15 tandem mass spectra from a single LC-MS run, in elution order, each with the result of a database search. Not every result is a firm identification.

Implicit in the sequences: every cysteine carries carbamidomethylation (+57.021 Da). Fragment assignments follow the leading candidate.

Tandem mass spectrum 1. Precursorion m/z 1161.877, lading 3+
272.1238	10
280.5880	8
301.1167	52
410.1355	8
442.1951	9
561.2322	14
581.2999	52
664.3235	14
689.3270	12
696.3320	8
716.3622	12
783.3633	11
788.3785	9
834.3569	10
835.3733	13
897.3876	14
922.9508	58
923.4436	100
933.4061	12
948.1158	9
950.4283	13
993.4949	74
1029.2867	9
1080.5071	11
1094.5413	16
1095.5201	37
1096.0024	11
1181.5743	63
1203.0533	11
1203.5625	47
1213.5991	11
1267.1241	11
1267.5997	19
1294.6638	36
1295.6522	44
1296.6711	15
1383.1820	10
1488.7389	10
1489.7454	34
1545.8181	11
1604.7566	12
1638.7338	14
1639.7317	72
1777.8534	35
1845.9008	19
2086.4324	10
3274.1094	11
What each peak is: y(5) = 581.30, y(6) +D = 696.33, y(7) +S = 783.36, y(9) +PI = 993.49, y(10) +T = 1094.54, y(11) +S = 1181.57, y(12) +L = 1294.66, y(13)^2 +H = 716.36, y(14) +G = 1488.74, y(17) +PQ[+0.9840]M = 1845.90, y(17)^2 = 923.44, y(22)^2 = 1203.56, y(23)^2 +K = 1267.60, b(9) = 950.43, b(15) = 1638.73, b(30)^2 = 1604.76, b(3)-H2O = 272.12, b(9)-NH3 = 933.41, QGD internal = 301.12, PYQGD internal = 561.23
Rank 1: TTSTSNQMVKPYQGDPQ[+0.9840]MGHLSTPISDSAFTR - 70%; TTSTSNQMVKPYQ[+0.9840]GDPQMGHLSTPISDSAFTR - 10%
The fragments leave the site open.

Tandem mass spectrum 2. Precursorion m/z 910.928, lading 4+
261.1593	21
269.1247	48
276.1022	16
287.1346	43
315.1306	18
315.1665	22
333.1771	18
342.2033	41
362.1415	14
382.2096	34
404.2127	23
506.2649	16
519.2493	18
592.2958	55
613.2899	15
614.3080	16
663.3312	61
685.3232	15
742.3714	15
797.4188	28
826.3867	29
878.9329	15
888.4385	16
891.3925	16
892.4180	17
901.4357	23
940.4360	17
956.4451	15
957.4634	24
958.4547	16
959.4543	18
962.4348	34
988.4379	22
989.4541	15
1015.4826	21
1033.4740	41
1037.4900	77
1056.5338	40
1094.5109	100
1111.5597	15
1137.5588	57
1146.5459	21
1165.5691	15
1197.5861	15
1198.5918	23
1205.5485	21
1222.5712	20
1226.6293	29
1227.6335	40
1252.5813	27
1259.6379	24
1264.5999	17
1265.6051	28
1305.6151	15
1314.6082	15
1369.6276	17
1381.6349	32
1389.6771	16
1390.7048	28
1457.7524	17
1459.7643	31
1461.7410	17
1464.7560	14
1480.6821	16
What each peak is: y(3) +EGK = 333.18, y(4) +A = 404.21, y(6) +ST = 592.30, y(7) +A = 663.33, y(8) +Y = 826.39, y(9) +N = 940.44, y(10) +P = 1037.49, y(10)^2 = 519.25, y(11) +G = 1094.51, y(12) +Q = 1222.57, b(10) = 957.46, y(3)-H2O = 315.17, y(12)-NH3 = 1205.55, y(13)-CH4SO = 1305.62, b(23)-H2O^2 = 1264.60, b(27)-NH3^2 = 1480.68, GPN internal = 269.12, DGAA internal = 315.13, VYN[+0.9840]K internal = 506.26
Rank 1: SQSLVDGAAQAVYN[+0.9840]KFPYTTQM[+15.9949]QGPNYASTAEGK at M+1 - 50%; SQSLVDGAAQAVYNKFPYTTQ[+0.9840]M[+15.9949]QGPNYASTAEGK at M+1 - 10%; SQ[+0.9840]SLVDGAAQAVYNKFPYTTQM[+15.9949]QGPNYASTAEGK at M+1 - 10%; SQSLVDGAAQAVYNKFPYTTQM[+15.9949]QGPNYASTAEGK at M+2 - 10%
The 1 Da shift has two readings: isotope or deamidation.

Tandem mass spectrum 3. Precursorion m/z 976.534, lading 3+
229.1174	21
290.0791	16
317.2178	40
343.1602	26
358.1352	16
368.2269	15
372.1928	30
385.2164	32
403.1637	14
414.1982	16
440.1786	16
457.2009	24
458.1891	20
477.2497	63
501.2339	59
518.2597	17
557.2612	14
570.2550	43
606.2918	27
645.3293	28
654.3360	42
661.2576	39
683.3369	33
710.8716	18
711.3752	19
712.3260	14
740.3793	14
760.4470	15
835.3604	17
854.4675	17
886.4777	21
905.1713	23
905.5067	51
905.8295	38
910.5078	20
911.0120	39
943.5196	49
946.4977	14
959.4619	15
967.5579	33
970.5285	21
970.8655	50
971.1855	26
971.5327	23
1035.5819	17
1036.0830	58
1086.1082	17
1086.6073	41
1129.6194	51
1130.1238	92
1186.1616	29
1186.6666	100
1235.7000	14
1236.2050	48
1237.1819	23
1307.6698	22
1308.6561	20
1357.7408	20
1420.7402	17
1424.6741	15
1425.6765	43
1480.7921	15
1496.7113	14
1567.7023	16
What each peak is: y(12) = 1480.79, y(14)^2 +AR = 854.47, y(15)^2 +I = 911.01, y(16)^2 +I = 967.56, y(17)^2 +H = 1036.08, y(18)^2 +T = 1086.61, y(19)^2 +S = 1130.12, y(20)^2 +L = 1186.67, y(21)^2 +V = 1236.21, y(24)^2 +GGE = 1357.74, y(25)^3 +N = 943.52, b(5)-NH3 = 440.18, p-H2O^3 = 970.53, p-NH3^3 = 970.87, NGGE internal = 358.14
Rank 1: VNGGEVLSTHIIARPHEN[+0.9840]LEYVLPIR - 40%

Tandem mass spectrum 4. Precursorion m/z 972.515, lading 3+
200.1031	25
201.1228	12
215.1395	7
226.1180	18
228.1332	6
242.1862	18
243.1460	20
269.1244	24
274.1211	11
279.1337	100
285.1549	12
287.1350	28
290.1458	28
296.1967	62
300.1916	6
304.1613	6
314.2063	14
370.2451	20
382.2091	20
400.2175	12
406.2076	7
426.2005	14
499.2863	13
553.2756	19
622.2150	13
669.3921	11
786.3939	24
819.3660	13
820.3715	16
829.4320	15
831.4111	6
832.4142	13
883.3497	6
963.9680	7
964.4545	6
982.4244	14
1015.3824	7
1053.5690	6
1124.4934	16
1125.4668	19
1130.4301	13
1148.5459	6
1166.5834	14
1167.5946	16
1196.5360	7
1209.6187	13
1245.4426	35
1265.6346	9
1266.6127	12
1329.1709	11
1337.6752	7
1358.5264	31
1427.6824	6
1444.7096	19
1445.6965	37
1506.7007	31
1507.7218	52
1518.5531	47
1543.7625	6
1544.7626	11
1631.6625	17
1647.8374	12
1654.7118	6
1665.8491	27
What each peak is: y(7) = 883.35, y(8) +V = 982.42, y(10) +N[+0.9840]V = 1196.54, y(13) +PTL = 1507.72, y(24)^2 = 1337.68, b(2) +LK = 242.19, b(3) +Q = 370.25, b(4) +E = 499.29, b(6) +GI = 669.39, y(24)-NH3^2 = 1329.17
Rank 1: LKQEGIDVGLINKPTLN[+0.9840]VVDEEMMTK - 45%; LKQEGIDVGLINKPTLNVVDEEMMTK at M+1 - 20%

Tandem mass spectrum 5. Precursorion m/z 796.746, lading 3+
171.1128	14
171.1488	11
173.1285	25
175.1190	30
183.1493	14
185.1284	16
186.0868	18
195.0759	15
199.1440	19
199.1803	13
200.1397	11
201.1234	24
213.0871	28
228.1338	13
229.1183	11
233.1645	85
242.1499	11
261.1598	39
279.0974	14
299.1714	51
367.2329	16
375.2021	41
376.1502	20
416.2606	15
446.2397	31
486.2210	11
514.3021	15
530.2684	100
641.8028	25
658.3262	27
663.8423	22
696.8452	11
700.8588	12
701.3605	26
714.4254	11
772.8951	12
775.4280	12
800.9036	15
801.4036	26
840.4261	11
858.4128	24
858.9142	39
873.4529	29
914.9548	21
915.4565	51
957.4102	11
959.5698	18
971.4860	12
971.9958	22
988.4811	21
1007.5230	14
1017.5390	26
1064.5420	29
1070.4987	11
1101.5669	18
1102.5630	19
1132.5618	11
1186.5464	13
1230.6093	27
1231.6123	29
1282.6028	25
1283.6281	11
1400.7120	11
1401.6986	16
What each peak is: y(1) +R = 175.12, y(5) = 530.27, y(6) +Q = 658.33, y(8) +SK = 873.45, y(9) +D = 988.48, y(10) +L = 1101.57, y(11) +E = 1230.61, y(13) +GI = 1400.71, y(13)^2 = 700.86, y(15)^2 +AE = 800.90, y(16)^2 +D = 858.41, y(17)^2 +I = 914.95, b(2) +FL = 261.16, b(3) +N = 375.20, b(4) +A = 446.24, y(12)-NH3^2 = 663.84, a(2) = 233.16, GI internal = 171.11, AL internal = 185.13, NA internal = 186.09, LN-CO internal = 200.14, ID-CO internal = 201.12, LN internal = 228.13, ID internal = 229.12, LNA internal = 299.17, y(13)^2 M+1 = 701.36, y(15)^2 M+1 = 801.40, y(16)^2 M+1 = 858.91, y(17)^2 M+1 = 915.46, y(10) M+1 = 1102.56, y(11) M+1 = 1231.61
Rank 1: FLNALIDAEGIELDSKQPSNGR at M+1 - 99%
PTMs: none
Cleavages seen: 14 of 21

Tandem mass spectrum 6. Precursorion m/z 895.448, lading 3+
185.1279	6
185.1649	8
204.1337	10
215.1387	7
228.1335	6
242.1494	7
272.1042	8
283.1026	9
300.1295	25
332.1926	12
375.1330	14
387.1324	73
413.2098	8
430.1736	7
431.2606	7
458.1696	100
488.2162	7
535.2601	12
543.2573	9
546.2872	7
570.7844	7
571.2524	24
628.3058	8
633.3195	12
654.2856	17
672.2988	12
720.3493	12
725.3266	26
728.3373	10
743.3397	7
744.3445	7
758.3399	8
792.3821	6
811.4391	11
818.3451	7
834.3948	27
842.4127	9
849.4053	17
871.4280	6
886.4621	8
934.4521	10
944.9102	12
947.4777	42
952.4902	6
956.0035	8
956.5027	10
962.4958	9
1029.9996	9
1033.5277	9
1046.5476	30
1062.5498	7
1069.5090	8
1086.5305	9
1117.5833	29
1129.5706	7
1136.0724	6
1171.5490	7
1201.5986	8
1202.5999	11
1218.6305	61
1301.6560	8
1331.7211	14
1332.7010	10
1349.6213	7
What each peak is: y(8) = 934.45, y(9) +K = 1062.55, y(19)^2 = 1030.00, y(20)^2 +I = 1086.53, y(21)^2 +V = 1136.07, b(3) +NGQ = 300.13, b(4) +I = 413.21, b(10) = 1033.53, b(19)^2 = 952.49, b(3)-NH3 = 283.10
Rank 1: NGQIVIGSTYTN[+0.9840]AMGLKPGDEFEIK at M+1 - 65%

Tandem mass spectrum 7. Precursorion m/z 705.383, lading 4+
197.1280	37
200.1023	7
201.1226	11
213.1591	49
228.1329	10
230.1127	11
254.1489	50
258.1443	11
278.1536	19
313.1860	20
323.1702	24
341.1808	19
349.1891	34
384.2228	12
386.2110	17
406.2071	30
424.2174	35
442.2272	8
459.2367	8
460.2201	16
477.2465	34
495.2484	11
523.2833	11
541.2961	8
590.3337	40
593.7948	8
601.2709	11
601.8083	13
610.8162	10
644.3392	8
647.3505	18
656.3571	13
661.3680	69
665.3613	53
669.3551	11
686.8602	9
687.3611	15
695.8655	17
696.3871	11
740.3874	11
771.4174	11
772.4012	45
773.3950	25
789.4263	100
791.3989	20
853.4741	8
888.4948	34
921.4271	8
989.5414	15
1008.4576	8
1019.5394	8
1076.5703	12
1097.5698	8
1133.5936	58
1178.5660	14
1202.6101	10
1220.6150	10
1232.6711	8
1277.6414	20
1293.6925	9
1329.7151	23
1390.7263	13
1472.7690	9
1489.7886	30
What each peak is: y(2) +MK = 278.15, y(3) +A = 349.19, y(4) +Q = 477.25, y(5) +I = 590.33, y(6) +A = 661.37, y(7) +Q = 789.43, y(8) +V = 888.49, y(9) +T = 989.54, y(10) +S = 1076.57, y(12) +VG = 1232.67, y(13) +P = 1329.72, y(13)^2 = 665.36, b(2) +VL = 213.16, b(9) = 1019.54, b(11) +NS = 1220.62, b(11)^2 = 610.82, b(13) +LG = 1390.73, b(13)^2 = 695.87, b(14) +V = 1489.79, y(4)-H2O = 459.24, y(4)-NH3 = 460.22, y(6)-NH3 = 644.34, y(7)-NH3 = 772.40, y(13)-H2O^2 = 656.36, b(11)-H2O = 1202.61, b(11)-H2O^2 = 601.81, b(13)-H2O^2 = 686.86, b(14)-NH3 = 1472.77, VP internal = 197.13, QA internal = 200.10, SL internal = 201.12, VQ internal = 228.13, GVP internal = 254.15, KE internal = 258.14, QAI internal = 313.19, PVGS internal = 341.18, AIQA internal = 384.22, PVGST internal = 442.23, PVGSTV internal = 541.30, b(13)-H2O^2 M+1 = 687.36
Rank 1: VLN[+0.9840]GLKETYNSLGVPVGSTVQAIQAMK - 80%; VLNGLKETYN[+0.9840]SLGVPVGSTVQAIQAMK - 10%
The fragments leave the site open.

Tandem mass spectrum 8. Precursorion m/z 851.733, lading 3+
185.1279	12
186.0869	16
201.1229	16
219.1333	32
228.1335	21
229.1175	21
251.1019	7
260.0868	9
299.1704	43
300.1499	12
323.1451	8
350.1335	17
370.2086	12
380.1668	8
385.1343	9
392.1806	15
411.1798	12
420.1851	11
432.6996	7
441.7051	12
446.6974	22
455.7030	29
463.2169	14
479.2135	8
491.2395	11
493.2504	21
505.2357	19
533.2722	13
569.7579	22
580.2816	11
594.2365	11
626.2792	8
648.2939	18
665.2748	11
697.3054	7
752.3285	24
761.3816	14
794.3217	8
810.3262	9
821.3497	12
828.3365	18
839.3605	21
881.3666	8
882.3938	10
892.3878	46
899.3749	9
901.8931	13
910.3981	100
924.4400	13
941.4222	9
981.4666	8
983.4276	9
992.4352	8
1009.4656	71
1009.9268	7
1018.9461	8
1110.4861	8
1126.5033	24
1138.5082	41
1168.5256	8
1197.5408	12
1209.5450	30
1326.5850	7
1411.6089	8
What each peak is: y(2) +LS = 219.13, b(2) +AN = 186.09, b(3) +H = 323.15, b(4) +G = 380.17, b(5) +L = 493.25, b(6) +S = 580.28, b(8) +GD = 752.33, b(9) +S = 839.36, b(9)^2 = 420.19, b(10) +A = 910.40, b(10)^2 = 455.70, b(11) +V = 1009.47, b(11)^2 = 505.24, b(12) +E = 1138.51, b(12)^2 = 569.76, b(13) +A = 1209.55, b(15) +N[+0.9840]S = 1411.61, b(18)^2 +YLD = 901.89, b(19)^2 +Y = 983.43, b(20)^2 +A = 1018.95, y(2)-H2O = 201.12, b(9)-H2O = 821.35, b(9)-H2O^2 = 411.18, b(10)-H2O = 892.39, b(10)-H2O^2 = 446.70, b(11)-NH3 = 992.44, b(15)-H2O^2 = 697.31, a(11) = 981.47, AI internal = 185.13, IN internal = 228.13, VE internal = 229.12, SY internal = 251.10, SGD internal = 260.09, AIN internal = 299.17, DYA internal = 350.13, AINA internal = 370.21, YLD internal = 392.18, LDYA internal = 463.22, N[+0.9840]SYL internal = 479.21
Rank 1: ANHGLSGDSAVEAN[+0.9840]SYLDYAINALS - 95%
PTMs: deamidation on N14
Cleavages seen: 16 of 24

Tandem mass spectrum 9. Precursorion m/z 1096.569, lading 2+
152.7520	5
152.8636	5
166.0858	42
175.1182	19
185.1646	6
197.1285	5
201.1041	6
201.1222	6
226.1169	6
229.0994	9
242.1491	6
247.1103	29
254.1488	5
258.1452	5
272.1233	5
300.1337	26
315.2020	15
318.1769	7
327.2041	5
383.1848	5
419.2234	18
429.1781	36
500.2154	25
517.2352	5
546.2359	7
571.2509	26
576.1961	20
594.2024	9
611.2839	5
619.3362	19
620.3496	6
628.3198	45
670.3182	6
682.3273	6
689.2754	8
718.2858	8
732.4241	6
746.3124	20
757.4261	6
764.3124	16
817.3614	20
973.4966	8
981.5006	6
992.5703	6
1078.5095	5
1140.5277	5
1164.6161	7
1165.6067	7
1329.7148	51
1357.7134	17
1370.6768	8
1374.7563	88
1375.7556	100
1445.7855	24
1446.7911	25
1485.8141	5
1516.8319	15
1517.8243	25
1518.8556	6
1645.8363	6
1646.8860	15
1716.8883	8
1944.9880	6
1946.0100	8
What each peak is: y(3) +GNK = 318.18, y(4) +T = 419.22, y(6) +TV = 619.34, y(7) +I = 732.42, y(9) +LF = 992.57, y(11) +GD = 1164.62, y(13) +PL = 1374.76, y(14) +A = 1445.79, y(15) +A = 1516.83, y(16) +Q[+0.9840] = 1645.84, y(17) +A = 1716.89, y(19) +PM = 1944.99, b(2) +VM[+15.9949] = 247.11, b(5) +PMA = 546.24, b(7) +Q[+0.9840]A = 746.31, b(8) +A = 817.36, y(13)-NH3 = 1357.71, b(2)-H2O = 229.10, b(6)-CH4SO = 611.28, VTG internal = 258.15, AQ[+0.9840]A internal = 272.12, PMA internal = 300.13, PMAQ[+0.9840] internal = 429.18, PMAQ[+0.9840]A internal = 500.22, PMAQ[+0.9840]AA internal = 571.25, y(13) M+1 = 1375.76, y(14) M+1 = 1446.79, y(15) M+1 = 1517.82
Rank 1: VM[+15.9949]PMAQ[+0.9840]AAPLGDLFITVTGNK at M+1 - 90%
PTMs: oxidation on M2 and deamidation on Q6
Cleavages seen: 12 of 20

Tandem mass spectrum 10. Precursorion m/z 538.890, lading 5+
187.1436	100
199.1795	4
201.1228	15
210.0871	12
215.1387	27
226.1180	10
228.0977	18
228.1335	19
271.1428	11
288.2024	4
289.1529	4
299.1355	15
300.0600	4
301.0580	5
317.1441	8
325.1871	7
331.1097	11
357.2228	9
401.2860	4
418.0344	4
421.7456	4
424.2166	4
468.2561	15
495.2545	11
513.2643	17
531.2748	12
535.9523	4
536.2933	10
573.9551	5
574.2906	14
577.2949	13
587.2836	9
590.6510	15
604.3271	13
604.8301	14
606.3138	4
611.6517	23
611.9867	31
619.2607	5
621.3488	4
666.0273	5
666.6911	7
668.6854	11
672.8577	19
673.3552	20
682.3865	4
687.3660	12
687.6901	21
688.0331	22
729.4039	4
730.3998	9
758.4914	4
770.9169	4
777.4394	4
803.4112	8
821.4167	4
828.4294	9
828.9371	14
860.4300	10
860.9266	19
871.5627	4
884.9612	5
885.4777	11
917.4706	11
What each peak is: y(6)^2 = 357.22, y(7)^2 +Q[+0.9840] = 421.75, y(10)^2 +HVE = 604.33, y(11)^2 +H = 672.86, y(12)^2 +I = 729.40, y(14)^2 +DM[+15.9949] = 860.43, y(14)^3 = 573.96, y(15)^3 +L = 611.65, b(2) +TL = 215.14, b(6) = 531.27, b(8) +VG = 687.37, y(14)-CH4SO^2 = 828.43, b(6)-H2O = 513.26, a(2) = 187.14, AVG internal = 228.13, ASSA internal = 317.14, y(14)^3 M+1 = 574.29, y(10)^2 M+1 = 604.83, y(15)^3 M+1 = 611.99, y(11)^2 M+1 = 673.36, y(14)-CH4SO^2 M+1 = 828.94, y(14)^2 M+1 = 860.93
Rank 1: TLASSAVGGILDM[+15.9949]IHHVEQ[+0.9840]TAPLRR at M+1 - 50%

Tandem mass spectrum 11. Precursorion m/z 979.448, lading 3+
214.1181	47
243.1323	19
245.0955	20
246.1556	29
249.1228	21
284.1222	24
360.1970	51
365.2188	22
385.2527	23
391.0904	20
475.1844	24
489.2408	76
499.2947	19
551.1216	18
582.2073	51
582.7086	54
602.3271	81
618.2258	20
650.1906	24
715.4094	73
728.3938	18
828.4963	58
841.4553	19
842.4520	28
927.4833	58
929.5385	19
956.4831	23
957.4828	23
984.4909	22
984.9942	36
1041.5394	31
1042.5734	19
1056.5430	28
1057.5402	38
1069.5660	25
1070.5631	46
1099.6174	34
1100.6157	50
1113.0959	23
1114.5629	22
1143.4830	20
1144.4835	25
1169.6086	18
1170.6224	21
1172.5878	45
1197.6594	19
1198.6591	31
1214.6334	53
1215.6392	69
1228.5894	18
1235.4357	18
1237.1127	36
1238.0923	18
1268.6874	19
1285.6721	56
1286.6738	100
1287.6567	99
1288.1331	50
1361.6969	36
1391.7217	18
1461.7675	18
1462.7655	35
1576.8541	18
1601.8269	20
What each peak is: y(3) +FAK = 365.22, y(9) = 927.48, y(10) +E = 1056.54, y(11) +L = 1169.61, b(10) = 1144.48, y(10) M+1 = 1057.54
Rank 1: IAVEGDEN[+0.9840]WEPM[+15.9949]TEFLEGSSAFLFAK at M+2 - 35%; IAVEGDENWEPM[+15.9949]TEFLEGSSAFLFAK at M+3 - 25%
The 1 Da shift has two readings: isotope or deamidation.

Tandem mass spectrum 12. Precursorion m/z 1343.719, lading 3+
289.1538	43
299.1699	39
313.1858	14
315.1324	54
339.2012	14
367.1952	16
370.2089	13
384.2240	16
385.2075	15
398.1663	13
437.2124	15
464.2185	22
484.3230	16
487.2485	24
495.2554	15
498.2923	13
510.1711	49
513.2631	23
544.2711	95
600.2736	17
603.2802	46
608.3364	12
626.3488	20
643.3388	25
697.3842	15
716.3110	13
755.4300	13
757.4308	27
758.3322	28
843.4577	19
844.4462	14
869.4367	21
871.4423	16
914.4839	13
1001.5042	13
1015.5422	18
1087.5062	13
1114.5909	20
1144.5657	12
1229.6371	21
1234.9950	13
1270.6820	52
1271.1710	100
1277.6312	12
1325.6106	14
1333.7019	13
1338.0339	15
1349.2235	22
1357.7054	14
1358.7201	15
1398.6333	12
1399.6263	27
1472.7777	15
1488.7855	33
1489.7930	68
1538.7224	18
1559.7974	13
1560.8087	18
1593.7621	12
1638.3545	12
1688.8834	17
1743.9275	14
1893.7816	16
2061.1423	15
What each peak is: y(5) = 487.25, y(6) +G = 544.27, y(7) +V = 643.34, y(9) +SL = 843.46, y(10) +A = 914.48, y(11) +T = 1015.54, y(12) +V = 1114.59, y(13) +D = 1229.64, y(14) +K = 1357.71, y(15) +M = 1488.79, y(16) +A = 1559.80, y(17)^2 +Q = 844.45, y(26)^2 = 1270.68, b(4) = 385.21, b(5) +L = 498.29, b(7) +KE = 755.43, b(12) = 1333.70, b(14) +GV = 1489.79, b(25)^2 = 1271.17, y(8)-NH3^2 = 370.21, b(4)-H2O = 367.20, b(14)-NH3 = 1472.78, p-NH3^3 = 1338.03, VQA internal = 299.17, QAI internal = 313.19, AIQA internal = 384.22, y(14) M+1 = 1358.72, y(16) M+1 = 1560.81
Rank 1: VLN[+0.9840]GLKETYNSLGVPVGSTVQAIQAMKDVTASLVGPDAGK - 85%
PTMs: deamidation on N3
Cleavages seen: 17 of 39

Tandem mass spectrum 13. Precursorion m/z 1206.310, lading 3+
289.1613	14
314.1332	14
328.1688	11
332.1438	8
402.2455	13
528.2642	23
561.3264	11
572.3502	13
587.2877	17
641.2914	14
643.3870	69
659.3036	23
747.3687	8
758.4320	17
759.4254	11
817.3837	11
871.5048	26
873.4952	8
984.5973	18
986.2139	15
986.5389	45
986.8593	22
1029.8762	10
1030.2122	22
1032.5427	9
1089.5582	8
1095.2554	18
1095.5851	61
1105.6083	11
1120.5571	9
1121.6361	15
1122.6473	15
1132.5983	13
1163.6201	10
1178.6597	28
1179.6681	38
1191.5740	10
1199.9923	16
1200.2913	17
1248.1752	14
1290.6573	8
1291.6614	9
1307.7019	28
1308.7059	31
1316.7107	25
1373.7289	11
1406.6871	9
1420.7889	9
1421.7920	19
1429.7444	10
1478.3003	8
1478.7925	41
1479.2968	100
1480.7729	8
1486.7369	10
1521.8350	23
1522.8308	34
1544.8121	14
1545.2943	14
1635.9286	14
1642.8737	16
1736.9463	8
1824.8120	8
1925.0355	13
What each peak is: y(2) +NR = 289.16, y(3) +I = 402.25, y(5) +GI = 572.35, y(6) +A = 643.39, y(8) +LD = 871.50, y(10) +HL = 1121.64, y(10)^2 = 561.33, y(11) +G = 1178.66, y(29)^2 = 1544.81, y(31)^2 +PV = 1642.87, y(31)^3 = 1095.59, b(3) +TTE = 332.14, b(5) +PV = 528.26, b(27)^2 = 1429.74, b(3)-H2O = 314.13, p-NH3^3 = 1200.29, y(10) M+1 = 1122.65, y(11) M+1 = 1179.67
Rank 1: TTEPVM[+15.9949]PN[+0.9840]VHAVDSVVSTTITLKGHLLDAGIINR at M+1 - 80%; TTEPVMPNVH[+15.9949]AVDSVVSTTITLKGHLLDAGIINR at M+2 - 5%

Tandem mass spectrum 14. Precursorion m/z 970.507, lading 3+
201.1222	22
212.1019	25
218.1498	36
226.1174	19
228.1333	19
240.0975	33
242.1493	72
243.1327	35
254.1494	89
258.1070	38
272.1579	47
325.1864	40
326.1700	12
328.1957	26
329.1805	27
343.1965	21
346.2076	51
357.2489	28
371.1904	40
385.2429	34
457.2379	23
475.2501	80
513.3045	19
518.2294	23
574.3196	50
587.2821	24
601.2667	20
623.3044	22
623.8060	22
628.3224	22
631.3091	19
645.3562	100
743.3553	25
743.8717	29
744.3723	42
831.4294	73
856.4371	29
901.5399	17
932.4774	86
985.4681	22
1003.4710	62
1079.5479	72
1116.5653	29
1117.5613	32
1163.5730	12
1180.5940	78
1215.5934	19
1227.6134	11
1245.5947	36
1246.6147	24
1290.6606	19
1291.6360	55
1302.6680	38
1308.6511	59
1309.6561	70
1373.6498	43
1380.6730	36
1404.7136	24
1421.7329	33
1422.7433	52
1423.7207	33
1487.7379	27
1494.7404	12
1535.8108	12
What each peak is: y(2) +AK = 218.15, y(11) = 1309.66, y(12) +L = 1422.74, y(13) +I = 1535.81, y(24)^3 = 932.48, b(2) +LS = 201.12, b(3) +A = 272.16, b(4) +L = 385.24, b(5) +Q = 513.30, b(6) +D = 628.32, b(7) +D = 743.36, b(8) +L = 856.44, b(9) +M[+15.9949] = 1003.47, b(10) +L = 1116.57, b(11) +E = 1245.59, b(12) +Q = 1373.65, y(11)-H2O = 1291.64, b(3)-H2O = 254.15, b(9)-H2O = 985.47, b(11)-H2O = 1227.61, a(4) = 357.25, EKA internal = 329.18, LEQ internal = 371.19, b(10) M+1 = 1117.56
Rank 1: LSALQDDLM[+15.9949]LEQILQ[+0.9840]TFTWAVEKAK at M+1 - 90%
PTMs: oxidation on M9 and deamidation on Q15
Cleavages seen: 15 of 24

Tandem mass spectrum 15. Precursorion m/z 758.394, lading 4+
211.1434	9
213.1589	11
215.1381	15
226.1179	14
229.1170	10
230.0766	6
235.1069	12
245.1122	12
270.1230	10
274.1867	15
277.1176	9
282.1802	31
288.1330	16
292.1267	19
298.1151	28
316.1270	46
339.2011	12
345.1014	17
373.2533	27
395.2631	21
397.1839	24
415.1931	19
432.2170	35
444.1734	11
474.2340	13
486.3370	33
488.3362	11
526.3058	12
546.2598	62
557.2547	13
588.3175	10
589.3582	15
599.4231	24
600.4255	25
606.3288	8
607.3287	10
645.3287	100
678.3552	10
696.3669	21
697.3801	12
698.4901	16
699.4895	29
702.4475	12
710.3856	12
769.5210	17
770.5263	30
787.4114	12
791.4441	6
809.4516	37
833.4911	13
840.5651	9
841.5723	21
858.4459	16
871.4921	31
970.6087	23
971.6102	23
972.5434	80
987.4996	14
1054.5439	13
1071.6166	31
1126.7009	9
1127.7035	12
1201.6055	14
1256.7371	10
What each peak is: y(4) = 432.22, y(5) +N = 546.26, y(6) +V = 645.33, y(8) +IL = 871.49, y(9) +T = 972.54, y(10) +V = 1071.62, b(2) +EW = 316.13, b(3) +V = 415.19, b(6) +PIA = 696.37, b(7) +L = 809.45, b(10) +MGG = 1054.54, b(11) +F = 1201.61, b(2)-H2O = 298.12, b(3)-H2O = 397.18, b(6)-H2O = 678.36, b(7)-H2O = 791.44, a(2) = 288.13, PI internal = 211.14, LV internal = 213.16, TI internal = 215.14, EV internal = 229.12, DN internal = 230.08, PIA internal = 282.18, DND internal = 345.10, PIAL internal = 395.26, VDND internal = 444.17, PIALM internal = 526.31
Rank 1: EWVPIALMGGFAEVDNDLVTILVNGAER at M+2 - 90%
PTMs: none
Cleavages seen: 12 of 27

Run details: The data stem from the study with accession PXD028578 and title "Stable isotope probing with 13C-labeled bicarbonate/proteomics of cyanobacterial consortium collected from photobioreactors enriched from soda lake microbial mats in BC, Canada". Recorded for this sample: organism: cyanobacterial consortium (Candidatus Phormidium alkaliphilum with heterotrophic bacteria); material: cell pellet; treatment: 13C-bicarbonate (2% 13C); setting: stirred photobioreactor, 16:8 h light:dark. The proteins underwent trypsin digestion. How were the spectra acquired? On Q Exactive, using HCD.